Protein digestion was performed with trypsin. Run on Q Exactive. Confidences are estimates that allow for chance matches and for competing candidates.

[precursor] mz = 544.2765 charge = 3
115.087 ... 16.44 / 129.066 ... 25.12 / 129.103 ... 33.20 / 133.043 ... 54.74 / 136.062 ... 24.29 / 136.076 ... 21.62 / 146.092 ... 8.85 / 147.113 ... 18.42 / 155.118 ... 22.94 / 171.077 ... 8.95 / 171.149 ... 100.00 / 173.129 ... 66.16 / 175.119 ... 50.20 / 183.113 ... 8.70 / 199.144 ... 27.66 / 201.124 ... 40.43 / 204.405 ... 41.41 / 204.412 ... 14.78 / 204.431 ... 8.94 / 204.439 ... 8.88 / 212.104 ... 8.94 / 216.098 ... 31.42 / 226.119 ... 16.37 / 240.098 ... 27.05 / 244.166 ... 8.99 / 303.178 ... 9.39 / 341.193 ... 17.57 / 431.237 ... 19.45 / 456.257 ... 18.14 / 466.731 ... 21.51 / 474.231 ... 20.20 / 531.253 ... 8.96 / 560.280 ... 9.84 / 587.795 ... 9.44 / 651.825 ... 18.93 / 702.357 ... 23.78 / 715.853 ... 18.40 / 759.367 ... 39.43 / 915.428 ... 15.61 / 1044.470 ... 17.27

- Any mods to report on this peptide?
  No, there is none to report.

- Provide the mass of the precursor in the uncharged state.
  Take the m/z, subtract 1.00728, multiply what remains by 3, and you get 1629.808 Da.

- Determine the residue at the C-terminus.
  Arginine, symbol R.

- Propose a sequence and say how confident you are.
  LSQQLETDREQQR (99%)

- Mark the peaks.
  173.129,a2
175.119,y1
183.113,b2-H2O
201.124,b2
303.178,y2
431.237,y3
466.731,y7²⁺
531.253,y8²⁺
560.280,y4
587.795,y9²⁺
651.825,y10²⁺
715.853,y11²⁺
759.367,y12²⁺
1044.470,y8-NH3

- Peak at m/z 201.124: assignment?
  The m/z 201.124 peak is b2, meaning the first 2 residues (LS), charge 1+.

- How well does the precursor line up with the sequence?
  Error in ppm: +0.4 (calculated m/z 544.2763).